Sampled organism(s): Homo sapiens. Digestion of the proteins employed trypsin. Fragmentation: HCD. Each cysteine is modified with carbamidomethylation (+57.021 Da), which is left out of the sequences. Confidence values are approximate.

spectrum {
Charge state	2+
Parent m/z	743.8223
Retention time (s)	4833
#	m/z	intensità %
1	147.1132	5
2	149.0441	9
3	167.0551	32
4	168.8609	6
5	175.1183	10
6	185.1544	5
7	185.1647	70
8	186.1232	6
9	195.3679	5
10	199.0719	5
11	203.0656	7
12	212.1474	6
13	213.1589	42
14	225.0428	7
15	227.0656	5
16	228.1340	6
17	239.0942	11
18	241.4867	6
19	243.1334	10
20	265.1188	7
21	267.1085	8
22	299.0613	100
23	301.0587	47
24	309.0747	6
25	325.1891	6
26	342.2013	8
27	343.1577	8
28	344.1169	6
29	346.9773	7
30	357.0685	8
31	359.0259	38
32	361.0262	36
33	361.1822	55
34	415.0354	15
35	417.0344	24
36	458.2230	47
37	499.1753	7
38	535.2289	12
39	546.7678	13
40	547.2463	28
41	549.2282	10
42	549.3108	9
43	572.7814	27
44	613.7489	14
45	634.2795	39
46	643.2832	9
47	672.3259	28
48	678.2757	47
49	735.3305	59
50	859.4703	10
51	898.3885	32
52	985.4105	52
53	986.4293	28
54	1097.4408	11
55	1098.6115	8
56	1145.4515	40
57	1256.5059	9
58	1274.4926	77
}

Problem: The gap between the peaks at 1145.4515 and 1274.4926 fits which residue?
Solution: The observed gap, 129.0411, agrees with the residue mass of glutamate (E), 129.0426.

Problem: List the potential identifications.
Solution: VIECSYTSADGQ(deam)R
Confidence: fairly high

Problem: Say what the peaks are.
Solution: 175.1183 (y1); 185.1647 (a2); 213.1589 (b2); 243.1334 (internal IE); 265.1188 (internal YT); 342.2013 (b3); 361.1822 (y3); 547.2463 (y5); 634.2795 (y6); 735.3305 (y7); 898.3885 (y8); 1145.4515 (y10); 1274.4926 (y11)

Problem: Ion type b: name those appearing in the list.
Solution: b2 and b3.

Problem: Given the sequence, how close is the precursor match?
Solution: Computed m/z 743.8276, giving -7.1 ppm error.

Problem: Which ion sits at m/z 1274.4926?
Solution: At m/z 1274.4926: y11, corresponding to the last 11 residues (ECSYTSADGQR), charge 1+.

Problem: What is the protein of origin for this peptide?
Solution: 7-dehydrocholesterol reductase (DHCR7, Q9UBM7), residues 377 to 389.